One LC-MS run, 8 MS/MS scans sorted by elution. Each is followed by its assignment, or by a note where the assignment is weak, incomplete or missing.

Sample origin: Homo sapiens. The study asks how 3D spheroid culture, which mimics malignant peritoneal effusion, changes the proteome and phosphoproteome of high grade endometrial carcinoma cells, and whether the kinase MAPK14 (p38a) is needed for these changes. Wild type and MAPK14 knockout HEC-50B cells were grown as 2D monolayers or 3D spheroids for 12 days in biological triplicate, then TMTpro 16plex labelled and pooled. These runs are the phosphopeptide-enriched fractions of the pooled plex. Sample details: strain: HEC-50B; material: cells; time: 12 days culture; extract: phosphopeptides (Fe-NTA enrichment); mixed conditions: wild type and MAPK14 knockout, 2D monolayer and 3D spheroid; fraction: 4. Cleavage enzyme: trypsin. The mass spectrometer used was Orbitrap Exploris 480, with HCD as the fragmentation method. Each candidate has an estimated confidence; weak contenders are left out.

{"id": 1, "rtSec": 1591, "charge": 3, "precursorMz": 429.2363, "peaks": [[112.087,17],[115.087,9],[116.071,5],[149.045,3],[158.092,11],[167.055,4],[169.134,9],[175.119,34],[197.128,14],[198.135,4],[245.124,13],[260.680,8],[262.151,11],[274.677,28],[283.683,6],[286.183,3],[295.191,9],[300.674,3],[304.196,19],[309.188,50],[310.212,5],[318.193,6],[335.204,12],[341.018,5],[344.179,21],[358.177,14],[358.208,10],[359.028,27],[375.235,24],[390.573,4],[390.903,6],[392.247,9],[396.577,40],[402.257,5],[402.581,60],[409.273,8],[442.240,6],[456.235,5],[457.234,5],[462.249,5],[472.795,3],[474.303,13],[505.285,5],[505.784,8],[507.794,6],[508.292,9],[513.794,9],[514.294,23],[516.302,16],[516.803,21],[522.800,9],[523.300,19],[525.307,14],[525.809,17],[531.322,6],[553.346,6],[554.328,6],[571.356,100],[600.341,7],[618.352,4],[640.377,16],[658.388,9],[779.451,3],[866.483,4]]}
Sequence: [+304.2071]-SRS[+79.9663]PVLSR
Match probability: 0.99
Modified residues: a TMTpro tag on the N-terminus and phosphorylation on S3 | Calculated monoisotopic mass: 1284.6876 Da | Share of listed intensity explained: 51% | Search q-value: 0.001 | Protein match: Mitogen-activated protein kinase kinase kinase kinase 4 (MAP4K4, O95819) | Location: 629-636 | Stretches of unproven order: none
Fragment annotation: y1 (175.119), y2 (262.151), y3 (375.235), y4 (474.303), y5 (571.356), y5++ (286.183), b1 (392.247), b2++ (274.677), b3++ (358.177), b5++ (456.235), y1-NH3 (158.092), y2-NH3 (245.124), y3-NH3 (358.208), y5-H2O (553.346), y5-NH3 (554.328), y6-H3PO4 (640.377), b2-NH3 (531.322), b3-H3PO4++ (309.188), p-H3PO4+++ (396.577), PV-CO internal (169.134), PV internal (197.128), PVL internal (310.212), immonium R-NH3 (112.087)

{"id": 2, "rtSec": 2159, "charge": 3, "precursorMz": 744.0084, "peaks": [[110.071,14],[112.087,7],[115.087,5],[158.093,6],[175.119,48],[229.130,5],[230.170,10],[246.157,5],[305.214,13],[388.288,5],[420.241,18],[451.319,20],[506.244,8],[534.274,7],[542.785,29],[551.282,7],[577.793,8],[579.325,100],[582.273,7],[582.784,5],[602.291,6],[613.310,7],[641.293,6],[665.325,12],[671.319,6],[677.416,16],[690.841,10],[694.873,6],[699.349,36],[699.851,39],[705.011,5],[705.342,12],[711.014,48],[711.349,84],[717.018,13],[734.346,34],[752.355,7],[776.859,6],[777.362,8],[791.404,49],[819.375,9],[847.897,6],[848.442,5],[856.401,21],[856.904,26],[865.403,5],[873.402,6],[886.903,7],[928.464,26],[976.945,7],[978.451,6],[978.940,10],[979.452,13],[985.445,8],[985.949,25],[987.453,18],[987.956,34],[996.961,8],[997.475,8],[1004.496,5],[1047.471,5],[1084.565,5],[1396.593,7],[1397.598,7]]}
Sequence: [+304.2071]-DMNS[+79.9663]PTDRHPDGYLAR at M+1
Match probability: 0.98
Modified residues: a TMTpro tag on the N-terminus and phosphorylation on S4 | Calculated monoisotopic mass: 2228.0006 Da | Share of listed intensity explained: 68% | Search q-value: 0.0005 | Protein match: SLIT-ROBO Rho GTPase-activating protein 1 (SRGAP1, Q7Z6B7) | Location: 832-847 | Stretches of unproven order: P5-D7, P10-D11, G12-L14
Fragment annotation: y1 (175.119), y2 (246.157), y5 (579.325), y7 (791.404), y8 (928.464), y9 (1084.565), y9++ (542.785), y12++ (699.349), b1 (420.241), b2 (551.282), b3 (665.325), y1-NH3 (158.093), y2-NH3 (229.130), y9-NH3++ (534.274), y12-NH3++ (690.841), y15-H3PO4++ (856.401), b4-H3PO4 (734.346), b7-H3PO4 (1047.471), b8-H3PO4++ (602.291), b11-H3PO4++ (776.859), b13-H3PO4++ (886.903), p-H3PO4+++ (711.014), DRHP internal (506.244), immonium H (110.071), immonium R-NH3 (112.087), cleaved tag (305.214), y12++ iso1 (699.851), p-H3PO4+++ iso1 (711.349), b11-H3PO4++ iso1 (777.362), y15-H3PO4++ iso1 (856.904)

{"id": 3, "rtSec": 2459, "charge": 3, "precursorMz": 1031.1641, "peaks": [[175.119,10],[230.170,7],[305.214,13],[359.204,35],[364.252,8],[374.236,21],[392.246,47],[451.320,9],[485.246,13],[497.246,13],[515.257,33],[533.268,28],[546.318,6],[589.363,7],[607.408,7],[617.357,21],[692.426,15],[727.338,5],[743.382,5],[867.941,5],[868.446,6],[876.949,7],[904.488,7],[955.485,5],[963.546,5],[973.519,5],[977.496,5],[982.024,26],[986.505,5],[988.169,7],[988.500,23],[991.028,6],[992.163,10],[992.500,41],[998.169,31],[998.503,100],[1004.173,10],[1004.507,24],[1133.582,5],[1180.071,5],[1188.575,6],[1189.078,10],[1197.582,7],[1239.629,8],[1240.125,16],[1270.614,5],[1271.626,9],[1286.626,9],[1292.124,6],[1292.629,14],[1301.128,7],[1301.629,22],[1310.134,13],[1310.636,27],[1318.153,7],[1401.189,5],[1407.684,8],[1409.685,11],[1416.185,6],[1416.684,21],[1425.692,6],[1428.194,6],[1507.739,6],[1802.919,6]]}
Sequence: [+304.2071]-SPGAPSAGEAEARPSPSTT[+79.9663]PLPDSSPSR at M+1
Match probability: 0.30
Lower-ranked matches: [+304.2071]-SPGAPSAGEAEARPSPSTTPLPDSS[+79.9663]PSR at M+1, probability 0.25; [+304.2071]-SPGAPSAGEAEARPS[+79.9663]PSTTPLPDSSPSR at M+1, probability 0.10; [+304.2071]-SPGAPSAGEAEARPSPS[+79.9663]TTPLPDSSPSR at M+1, probability 0.10; none of these, probability 0.25
The peaks do not settle the modification site.
Fragment annotation under the best match: y1 (175.119), y3 (359.204), y5 (533.268), y9 (955.485), b1 (392.246), b3 (546.318), b4 (617.357), b13++ (743.382), y5-H2O (515.257), y7-H2O (727.338), y15-H3PO4 (1507.739), y17-H3PO4++ (867.941), y24-H3PO4++ (1188.575), y27-H3PO4++ (1301.128), b23-H2O++ (1270.614), b27-H3PO4++ (1409.685), a1 (364.252), a4 (589.363), p-H3PO4+++ (998.169), cleaved tag (305.214), y17-H3PO4++ iso1 (868.446), p-H3PO4+++ iso1 (998.503), y24-H3PO4++ iso1 (1189.078), y27-H3PO4++ iso1 (1301.629)

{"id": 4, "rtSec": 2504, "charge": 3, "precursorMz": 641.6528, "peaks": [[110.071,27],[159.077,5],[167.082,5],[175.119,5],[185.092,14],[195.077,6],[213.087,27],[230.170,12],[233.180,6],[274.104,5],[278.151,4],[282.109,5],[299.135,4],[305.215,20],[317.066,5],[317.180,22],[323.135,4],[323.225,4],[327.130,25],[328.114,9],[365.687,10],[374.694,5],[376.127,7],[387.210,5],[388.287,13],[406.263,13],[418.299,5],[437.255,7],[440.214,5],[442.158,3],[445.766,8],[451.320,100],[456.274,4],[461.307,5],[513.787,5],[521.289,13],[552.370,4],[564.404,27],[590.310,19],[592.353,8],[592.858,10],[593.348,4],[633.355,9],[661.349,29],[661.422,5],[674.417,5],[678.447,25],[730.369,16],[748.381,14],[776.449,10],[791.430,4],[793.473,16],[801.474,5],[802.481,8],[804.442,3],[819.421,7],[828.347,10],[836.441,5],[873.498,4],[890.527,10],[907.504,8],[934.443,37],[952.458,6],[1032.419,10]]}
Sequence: [+304.2071]-TDS[+79.9663]ASADPDNLK[+304.2071] at M+1
Match probability: 0.95
Modified residues: a TMTpro tag on the N-terminus, phosphorylation on S3 and a TMTpro tag on K12 | Calculated monoisotopic mass: 1920.9327 Da | Share of listed intensity explained: 65% | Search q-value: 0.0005 | Protein match: Serine/threonine-protein kinase SMG1 (SMG1, Q96Q15) | Location: 32-43 | Stretches of unproven order: S3-D7
Fragment annotation: y1 (451.320), y2 (564.404), y3 (678.447), y4 (793.473), y5 (890.527), y5++ (445.766), b1 (406.263), b2 (521.289), b7 (1032.419), y3-NH3 (661.422), y4-NH3 (776.449), y5-NH3 (873.498), y5-NH3++ (437.255), b3-H3PO4 (590.310), b4-H3PO4 (661.349), b5-H3PO4 (748.381), b5-H2O (828.347), b6-H3PO4 (819.421), b7-H3PO4 (934.443), AS internal (159.077), DP-CO internal (185.092), DP internal (213.087), SAD internal (274.104), PDN internal (327.130), DPD internal (328.114), PDNL internal (440.214), DPDN internal (442.158), cleaved tag (305.215)

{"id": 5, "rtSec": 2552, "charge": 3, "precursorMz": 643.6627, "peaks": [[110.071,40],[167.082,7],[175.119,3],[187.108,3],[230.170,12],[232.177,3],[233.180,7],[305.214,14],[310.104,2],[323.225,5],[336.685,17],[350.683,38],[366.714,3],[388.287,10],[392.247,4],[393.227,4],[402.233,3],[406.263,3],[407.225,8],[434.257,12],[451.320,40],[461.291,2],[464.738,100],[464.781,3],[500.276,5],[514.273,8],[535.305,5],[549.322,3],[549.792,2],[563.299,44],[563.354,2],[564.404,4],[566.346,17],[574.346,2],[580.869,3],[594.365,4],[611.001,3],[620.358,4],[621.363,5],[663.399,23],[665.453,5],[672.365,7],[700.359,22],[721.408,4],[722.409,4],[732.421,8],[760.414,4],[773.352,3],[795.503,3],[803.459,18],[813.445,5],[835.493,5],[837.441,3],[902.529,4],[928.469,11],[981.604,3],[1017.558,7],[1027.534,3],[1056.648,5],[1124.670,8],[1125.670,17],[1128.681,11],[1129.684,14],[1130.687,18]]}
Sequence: [+304.2071]-EEHLDVAS[+79.9663]PDK[+304.2071] at M+1
Match probability: 0.99
Modified residues: a TMTpro tag on the N-terminus, phosphorylation on S8 and a TMTpro tag on K11 | Calculated monoisotopic mass: 1926.9585 Da | Share of listed intensity explained: 67% | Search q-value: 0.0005 | Protein match: Lethal(3)malignant brain tumor-like protein 2 (L3MBTL2, Q969R5) | Location: 676-686 | Stretches of unproven order: none
Fragment annotation: y1 (451.320), y2 (566.346), y3 (663.399), b1 (434.257), b2 (563.299), b3 (700.359), b3++ (350.683), b4 (813.445), b4++ (407.225), b5 (928.469), b5++ (464.738), b6 (1027.534), b6++ (514.273), b7++ (549.792), y2-NH3 (549.322), y4-H3PO4 (732.421), y4-H3PO4++ (366.714), y5-H3PO4 (803.459), y5-H3PO4++ (402.233), y6-H3PO4 (902.529), y7-H3PO4 (1017.558), a1 (406.263), a2 (535.305), a3 (672.365), immonium H (110.071), cleaved tag (305.214)

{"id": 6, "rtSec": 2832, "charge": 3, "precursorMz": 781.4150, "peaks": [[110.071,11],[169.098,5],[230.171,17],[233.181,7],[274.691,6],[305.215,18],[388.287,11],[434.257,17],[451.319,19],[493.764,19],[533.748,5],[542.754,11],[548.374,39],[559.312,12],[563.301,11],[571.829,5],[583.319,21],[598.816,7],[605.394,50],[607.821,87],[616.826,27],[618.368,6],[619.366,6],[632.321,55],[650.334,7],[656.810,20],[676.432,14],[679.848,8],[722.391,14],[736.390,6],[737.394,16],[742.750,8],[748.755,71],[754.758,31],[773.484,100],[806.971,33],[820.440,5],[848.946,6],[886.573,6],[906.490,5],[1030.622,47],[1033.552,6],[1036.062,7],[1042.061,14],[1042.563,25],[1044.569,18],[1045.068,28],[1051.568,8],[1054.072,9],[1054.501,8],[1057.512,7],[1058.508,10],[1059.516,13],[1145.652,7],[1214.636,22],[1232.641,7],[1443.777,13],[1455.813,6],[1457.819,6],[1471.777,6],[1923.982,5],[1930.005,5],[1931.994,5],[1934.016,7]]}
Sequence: [+304.2071]-EESPT[+79.9663]RIN[+0.9840]GSIPAGPK[+304.2071]
Match probability: 0.90
Modified residues: a TMTpro tag on the N-terminus, phosphorylation on T5, deamidation on N8 and a TMTpro tag on K16 | Calculated monoisotopic mass: 2341.2176 Da | Share of listed intensity explained: 60% | Protein match: NAD-dependent protein deacylase sirtuin-6 (SIRT6, Q8N6T7) | Location: 301-316 | Stretches of unproven order: P4-R6, G9-S10
Fragment annotation: y1 (451.319), y2 (548.374), y2++ (274.691), y3 (605.394), y4 (676.432), y5 (773.484), y6 (886.573), y8 (1030.622), y9 (1145.652), b1 (434.257), b2 (563.301), b3 (650.334), b6++ (542.754), b8++ (656.810), b3-H2O (632.321), b6-H3PO4++ (493.764), b6-H2O++ (533.748), b8-H3PO4 (1214.636), b8-H3PO4++ (607.821), b10-H3PO4++ (679.848), b11-H3PO4 (1471.777), b11-H3PO4++ (736.390), b13-H3PO4++ (820.440), b14-H3PO4++ (848.946), p-H3PO4+++ (748.755), PA internal (169.098), cleaved tag (305.215)

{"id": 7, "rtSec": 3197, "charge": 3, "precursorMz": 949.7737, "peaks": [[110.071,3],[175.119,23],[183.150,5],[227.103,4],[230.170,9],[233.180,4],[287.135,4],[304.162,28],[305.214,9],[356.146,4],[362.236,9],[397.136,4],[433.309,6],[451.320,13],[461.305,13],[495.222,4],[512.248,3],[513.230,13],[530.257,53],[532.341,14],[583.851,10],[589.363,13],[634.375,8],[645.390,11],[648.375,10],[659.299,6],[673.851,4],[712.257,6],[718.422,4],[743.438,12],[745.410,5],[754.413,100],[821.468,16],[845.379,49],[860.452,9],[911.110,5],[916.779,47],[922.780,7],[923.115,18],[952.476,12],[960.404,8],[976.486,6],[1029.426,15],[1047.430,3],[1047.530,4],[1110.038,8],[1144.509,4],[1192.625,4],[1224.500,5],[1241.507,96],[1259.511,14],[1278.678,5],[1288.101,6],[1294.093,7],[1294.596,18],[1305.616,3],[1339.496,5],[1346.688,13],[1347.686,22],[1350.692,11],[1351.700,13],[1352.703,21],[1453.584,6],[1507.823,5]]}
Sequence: [+304.2071]-GVAGPGPIGREPDPDS[+79.9663]DWEPEER at M+1
Match probability: 0.99
Modified residues: a TMTpro tag on the N-terminus and phosphorylation on S16 | Calculated monoisotopic mass: 2845.2881 Da | Share of listed intensity explained: 68% | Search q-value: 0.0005 | Protein match: Neugrin (NGRN, Q9NPE2) | Location: 26-48 | Stretches of unproven order: P5-G6, P7-R10, P12-D13, P14-D15, P20-E21
Fragment annotation: y1 (175.119), y2 (304.162), y4 (530.257), y5 (659.299), y6 (845.379), y7 (960.404), y10 (1339.496), b1 (362.236), b2 (461.305), b3 (532.341), b4 (589.363), b6 (743.438), b10++ (583.851), b11++ (648.375), b13 (1507.823), b13++ (754.413), b15++ (860.452), y2-NH3 (287.135), y4-H2O (512.248), y4-NH3 (513.230), y8-H3PO4 (1029.426), y10-H3PO4 (1241.507), y12-H3PO4 (1453.584), y21-H3PO4++ (1144.509), b13-H2O++ (745.410), b17-H3PO4++ (952.476), b19-H3PO4++ (1110.038), a2 (433.309), p-H3PO4+++ (916.779), EP internal (227.103), EPE internal (356.146), cleaved tag (305.214)

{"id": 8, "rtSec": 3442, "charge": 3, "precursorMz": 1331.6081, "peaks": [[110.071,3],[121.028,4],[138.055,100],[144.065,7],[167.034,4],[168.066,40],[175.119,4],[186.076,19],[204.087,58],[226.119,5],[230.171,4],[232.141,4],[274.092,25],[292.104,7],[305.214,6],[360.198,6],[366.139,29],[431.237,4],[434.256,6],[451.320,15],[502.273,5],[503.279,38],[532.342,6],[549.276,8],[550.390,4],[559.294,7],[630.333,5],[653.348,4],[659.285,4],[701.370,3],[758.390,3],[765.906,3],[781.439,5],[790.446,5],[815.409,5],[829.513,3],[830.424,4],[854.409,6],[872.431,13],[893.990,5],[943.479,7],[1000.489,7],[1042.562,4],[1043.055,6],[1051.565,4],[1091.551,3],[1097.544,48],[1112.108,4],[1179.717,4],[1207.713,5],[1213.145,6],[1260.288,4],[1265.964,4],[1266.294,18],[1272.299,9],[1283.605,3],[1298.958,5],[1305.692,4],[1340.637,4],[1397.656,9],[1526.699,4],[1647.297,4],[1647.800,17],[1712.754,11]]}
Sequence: [+304.2071]-ES[+79.9663]PRPLQLPGAEGPAIS[+79.9663]DGEEGGGEPGAGGGAAGAAGAGR at M+1
Match probability: 0.99
Modified residues: a TMTpro tag on the N-terminus, phosphorylation on S2 and phosphorylation on S17 | Calculated monoisotopic mass: 3990.8071 Da | Share of listed intensity explained: 41% | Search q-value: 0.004 | Protein match: La-related protein 1 (LARP1, Q6PKG0) | Location: 74-113 | Stretches of unproven order: S2-R4, P5-L8, P9-A11, G13-D18, G19-E20, G24-E25, G37-A38
Fragment annotation: y1 (175.119), y2 (232.141), y4 (360.198), y5 (431.237), y6 (502.273), y7 (559.294), y8 (630.333), y9 (701.370), y10 (758.390), y11 (815.409), y12 (872.431), y13 (943.479), y14 (1000.489), y15 (1097.544), y15++ (549.276), y17 (1283.605), y18 (1340.637), y19 (1397.656), y20 (1526.699), y22 (1712.754), b1 (434.256), b4 (854.409), b8 (1305.692), b8++ (653.348), b11++ (765.906), b12++ (830.424), y38-H3PO4++ (1647.297), b2-H3PO4 (503.279), b8-H3PO4 (1207.713), b12-H3PO4++ (781.439), b15-H3PO4++ (893.990), b18-H3PO4++ (1091.551), PGA internal (226.119), cleaved tag (305.214), y38-H3PO4++ iso1 (1647.800)